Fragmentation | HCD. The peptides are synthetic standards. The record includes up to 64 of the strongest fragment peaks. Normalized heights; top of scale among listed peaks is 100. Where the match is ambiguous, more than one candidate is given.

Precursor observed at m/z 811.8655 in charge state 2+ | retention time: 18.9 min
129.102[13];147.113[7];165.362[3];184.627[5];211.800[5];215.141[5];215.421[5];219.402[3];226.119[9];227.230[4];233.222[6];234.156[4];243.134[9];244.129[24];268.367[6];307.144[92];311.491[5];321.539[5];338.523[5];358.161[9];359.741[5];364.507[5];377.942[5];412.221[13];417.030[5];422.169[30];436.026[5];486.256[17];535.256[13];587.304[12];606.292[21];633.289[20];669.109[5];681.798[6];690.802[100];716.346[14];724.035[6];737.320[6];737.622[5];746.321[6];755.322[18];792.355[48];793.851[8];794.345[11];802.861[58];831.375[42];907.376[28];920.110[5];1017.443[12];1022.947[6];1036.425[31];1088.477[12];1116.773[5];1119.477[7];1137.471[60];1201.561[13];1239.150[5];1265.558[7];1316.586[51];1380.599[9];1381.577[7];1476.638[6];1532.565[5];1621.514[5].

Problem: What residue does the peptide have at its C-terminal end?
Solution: Lysine, symbol K.

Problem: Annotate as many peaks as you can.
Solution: 147.113 y(1) | 307.144 y(2) | 422.169 y(3) | 535.256 y(4) | 606.292 y(5) | 792.355 y(7) | 907.376 y(8) | 1036.425 y(9) | 1137.471 y(10) | 1265.558 y(11) | 633.289 y(11)^2 | 1380.599 y(12) | 690.802 y(12)^2 | 755.322 y(13)^2 | 243.134 b(2) | 358.161 b(3) | 486.256 b(4) | 587.304 b(5) | 716.346 b(6) | 831.375 b(7) | 1017.443 b(9) | 1088.477 b(10) | 1201.561 b(11) | 1316.586 b(12) | 129.102 y(1)-18 | 681.798 y(12)-18^2 | 746.321 y(13)-18^2 | 215.141 a(2) | 802.861 prec-18^2 | 244.129 internal-DK

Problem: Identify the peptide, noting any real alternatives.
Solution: LEDKTEDGEALDC[Carbamidomethyl]K
Probability correct: 99%
Alternative assignments: none close